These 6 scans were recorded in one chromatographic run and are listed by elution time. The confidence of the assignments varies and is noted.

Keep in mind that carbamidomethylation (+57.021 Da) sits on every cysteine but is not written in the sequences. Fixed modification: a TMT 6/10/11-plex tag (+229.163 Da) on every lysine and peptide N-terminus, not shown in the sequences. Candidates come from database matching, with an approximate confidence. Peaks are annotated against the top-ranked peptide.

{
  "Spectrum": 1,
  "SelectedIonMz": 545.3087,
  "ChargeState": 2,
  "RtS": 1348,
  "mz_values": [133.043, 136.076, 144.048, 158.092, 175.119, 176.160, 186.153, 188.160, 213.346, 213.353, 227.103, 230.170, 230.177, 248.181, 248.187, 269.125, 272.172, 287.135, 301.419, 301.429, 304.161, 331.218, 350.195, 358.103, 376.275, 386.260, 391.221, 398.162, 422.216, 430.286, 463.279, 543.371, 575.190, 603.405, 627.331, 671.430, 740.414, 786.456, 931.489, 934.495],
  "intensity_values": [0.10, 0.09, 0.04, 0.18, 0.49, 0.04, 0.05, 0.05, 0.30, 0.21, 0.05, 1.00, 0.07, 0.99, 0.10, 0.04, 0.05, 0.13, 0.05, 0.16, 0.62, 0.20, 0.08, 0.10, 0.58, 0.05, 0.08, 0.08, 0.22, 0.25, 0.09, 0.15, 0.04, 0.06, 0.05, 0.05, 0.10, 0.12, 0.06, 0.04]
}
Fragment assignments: cleaved tag = 230.17; y2 = 304.16; y1 = 175.12; b2 = 430.29; b1 = 331.22; y1-NH3 = 158.09; b3 = 543.37; y2-NH3 = 287.14; b5 = 786.46; b4 = 671.43
Candidates:
* TVLQDER | 0.90
Precursor error: -0.0 ppm

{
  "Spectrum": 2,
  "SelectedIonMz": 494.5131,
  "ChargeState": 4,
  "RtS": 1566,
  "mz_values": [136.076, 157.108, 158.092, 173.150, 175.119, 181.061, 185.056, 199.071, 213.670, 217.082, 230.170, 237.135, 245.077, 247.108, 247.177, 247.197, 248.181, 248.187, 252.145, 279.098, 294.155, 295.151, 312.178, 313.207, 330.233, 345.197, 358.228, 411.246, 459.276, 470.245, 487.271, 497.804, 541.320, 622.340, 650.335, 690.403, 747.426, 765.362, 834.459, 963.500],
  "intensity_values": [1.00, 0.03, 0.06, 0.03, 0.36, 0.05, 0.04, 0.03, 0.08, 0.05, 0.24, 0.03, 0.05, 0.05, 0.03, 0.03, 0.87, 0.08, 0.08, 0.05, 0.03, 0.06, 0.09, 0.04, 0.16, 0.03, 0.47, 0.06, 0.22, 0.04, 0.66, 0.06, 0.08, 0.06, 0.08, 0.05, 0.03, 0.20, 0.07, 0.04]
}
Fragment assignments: nothing assigned
Candidates: unidentified

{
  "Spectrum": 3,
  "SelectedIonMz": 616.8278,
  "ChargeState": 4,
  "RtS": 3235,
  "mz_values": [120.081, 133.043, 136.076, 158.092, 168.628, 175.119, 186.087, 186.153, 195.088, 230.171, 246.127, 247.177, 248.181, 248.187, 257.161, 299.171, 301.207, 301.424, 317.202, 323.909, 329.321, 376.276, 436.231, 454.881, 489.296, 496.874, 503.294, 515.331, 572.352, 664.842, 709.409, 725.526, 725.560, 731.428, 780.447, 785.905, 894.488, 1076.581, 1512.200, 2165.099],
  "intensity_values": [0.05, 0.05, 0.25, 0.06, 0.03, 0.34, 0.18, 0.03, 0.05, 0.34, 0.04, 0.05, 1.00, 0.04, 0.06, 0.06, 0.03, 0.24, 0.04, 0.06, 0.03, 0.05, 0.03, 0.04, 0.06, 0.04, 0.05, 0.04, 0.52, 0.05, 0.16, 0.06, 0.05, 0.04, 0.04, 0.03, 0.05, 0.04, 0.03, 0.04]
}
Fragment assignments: nothing assigned
Candidates: no peptide assigned

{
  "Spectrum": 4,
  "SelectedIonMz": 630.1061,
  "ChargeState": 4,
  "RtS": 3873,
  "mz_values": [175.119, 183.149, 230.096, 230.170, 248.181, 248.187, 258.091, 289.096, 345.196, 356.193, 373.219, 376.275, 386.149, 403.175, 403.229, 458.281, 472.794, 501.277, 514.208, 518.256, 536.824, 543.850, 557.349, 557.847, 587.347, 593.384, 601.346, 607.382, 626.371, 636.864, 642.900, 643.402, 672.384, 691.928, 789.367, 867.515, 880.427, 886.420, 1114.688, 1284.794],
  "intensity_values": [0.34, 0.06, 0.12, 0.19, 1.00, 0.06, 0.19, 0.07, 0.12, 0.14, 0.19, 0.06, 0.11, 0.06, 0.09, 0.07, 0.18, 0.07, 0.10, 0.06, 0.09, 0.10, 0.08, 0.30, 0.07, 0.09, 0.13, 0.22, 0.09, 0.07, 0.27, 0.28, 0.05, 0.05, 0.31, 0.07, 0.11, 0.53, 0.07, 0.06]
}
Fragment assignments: nothing assigned
Candidates: unidentified

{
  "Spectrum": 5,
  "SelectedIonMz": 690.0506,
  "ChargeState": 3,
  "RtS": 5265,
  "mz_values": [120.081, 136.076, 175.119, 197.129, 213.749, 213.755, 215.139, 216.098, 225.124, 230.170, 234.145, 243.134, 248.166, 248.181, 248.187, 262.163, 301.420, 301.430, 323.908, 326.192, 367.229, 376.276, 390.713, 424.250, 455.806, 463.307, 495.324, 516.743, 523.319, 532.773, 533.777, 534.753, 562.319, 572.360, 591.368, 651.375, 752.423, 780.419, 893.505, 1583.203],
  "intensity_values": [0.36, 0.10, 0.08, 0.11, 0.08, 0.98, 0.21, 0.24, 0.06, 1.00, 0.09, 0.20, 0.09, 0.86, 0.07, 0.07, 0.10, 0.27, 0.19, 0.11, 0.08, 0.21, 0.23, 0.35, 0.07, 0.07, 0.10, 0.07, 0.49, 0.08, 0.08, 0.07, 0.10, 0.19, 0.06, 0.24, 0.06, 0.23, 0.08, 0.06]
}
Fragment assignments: nothing assigned
Candidates: no peptide assigned

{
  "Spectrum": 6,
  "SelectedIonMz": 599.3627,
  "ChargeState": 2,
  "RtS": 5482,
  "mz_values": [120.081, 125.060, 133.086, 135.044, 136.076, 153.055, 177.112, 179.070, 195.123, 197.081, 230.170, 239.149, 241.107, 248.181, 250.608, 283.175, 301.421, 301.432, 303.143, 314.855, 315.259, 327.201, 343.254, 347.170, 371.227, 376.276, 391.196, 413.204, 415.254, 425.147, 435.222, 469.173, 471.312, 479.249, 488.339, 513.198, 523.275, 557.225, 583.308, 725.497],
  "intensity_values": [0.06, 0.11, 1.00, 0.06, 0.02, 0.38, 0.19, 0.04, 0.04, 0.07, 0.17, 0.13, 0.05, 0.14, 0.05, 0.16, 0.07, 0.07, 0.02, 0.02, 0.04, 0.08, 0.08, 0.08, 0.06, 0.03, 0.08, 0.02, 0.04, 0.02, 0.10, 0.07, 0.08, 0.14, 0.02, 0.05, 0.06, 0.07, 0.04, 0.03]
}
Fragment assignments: nothing assigned
Candidates: unassigned

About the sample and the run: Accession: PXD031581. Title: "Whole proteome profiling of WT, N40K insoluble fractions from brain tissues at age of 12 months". Taxon: Mus musculus. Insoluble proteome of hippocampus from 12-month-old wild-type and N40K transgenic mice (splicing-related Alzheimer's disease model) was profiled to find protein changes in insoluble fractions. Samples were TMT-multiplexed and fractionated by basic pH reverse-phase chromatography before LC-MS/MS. The sample: run type: fraction series; material: hippocampus; time: 12 months of age; extract: RIPA-insoluble fraction (8 M urea, 2% SDS); tmt mix: wild type and N40K transgenic; fraction: 30. The digesting enzyme was trypsin. Spectra from Q Exactive HF, fragmentation method HCD.